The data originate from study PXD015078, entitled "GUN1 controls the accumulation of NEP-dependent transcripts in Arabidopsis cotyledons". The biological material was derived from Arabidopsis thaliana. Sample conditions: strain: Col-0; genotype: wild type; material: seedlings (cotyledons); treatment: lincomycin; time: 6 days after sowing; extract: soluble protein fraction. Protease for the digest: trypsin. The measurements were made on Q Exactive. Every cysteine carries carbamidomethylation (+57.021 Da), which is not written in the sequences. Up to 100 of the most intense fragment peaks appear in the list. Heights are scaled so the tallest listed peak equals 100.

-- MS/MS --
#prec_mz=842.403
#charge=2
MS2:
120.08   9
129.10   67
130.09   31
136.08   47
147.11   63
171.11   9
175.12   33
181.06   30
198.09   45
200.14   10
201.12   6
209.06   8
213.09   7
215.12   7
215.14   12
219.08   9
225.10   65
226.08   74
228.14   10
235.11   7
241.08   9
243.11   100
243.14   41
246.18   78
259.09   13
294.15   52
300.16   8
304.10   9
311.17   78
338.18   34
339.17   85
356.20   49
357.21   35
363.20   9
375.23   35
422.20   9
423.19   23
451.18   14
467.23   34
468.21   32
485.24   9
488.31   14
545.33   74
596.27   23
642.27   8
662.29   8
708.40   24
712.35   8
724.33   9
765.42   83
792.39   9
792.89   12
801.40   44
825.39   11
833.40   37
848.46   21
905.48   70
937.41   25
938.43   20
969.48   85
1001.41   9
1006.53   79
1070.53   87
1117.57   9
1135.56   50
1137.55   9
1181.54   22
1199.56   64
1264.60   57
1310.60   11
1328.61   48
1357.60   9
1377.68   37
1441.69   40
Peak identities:
147.11 y1 +K
246.18 y2 +V
375.23 y3 +E
488.31 y4 +L
545.33 y5 +G
708.40 y6 +Y
765.42 y7 +G
969.48 y9 +GM[Oxidation]
1070.53 y10 +T
1199.56 y11 +E
1328.61 y12 +E
1441.69 y13 +L
243.11 b2 +QN
356.20 b3 +L
485.24 b4 +E
129.10 y1-H2O
130.09 y1-NH3
357.21 y3-H2O
848.46 y8-CH4SO
905.48 y9-CH4SO
1006.53 y10-CH4SO
1135.56 y11-CH4SO
1310.60 y12-H2O
712.35 y13-H2O²⁺
225.10 b2-H2O
226.08 b2-NH3
338.18 b3-H2O
339.17 b3-NH3
467.23 b4-H2O
468.21 b4-NH3
596.27 b5-H2O
215.12 a2
833.40 prec-H2O²⁺
171.11 internal-GL
200.14 internal-NL-CO
215.14 internal-LE-CO
228.14 internal-NL
241.08 internal-EE-H2O
243.14 internal-LE
259.09 internal-EE
300.16 internal-GLE
136.08 immonium Y
Top hit: QNLEETGM[Oxidation]GYGLEVK, confident
PTMs: oxidation on M8
Theoretical neutral mass: 1682.7822 Da
Bond coverage: 12 of 14
Observed mass: 1682.791 Da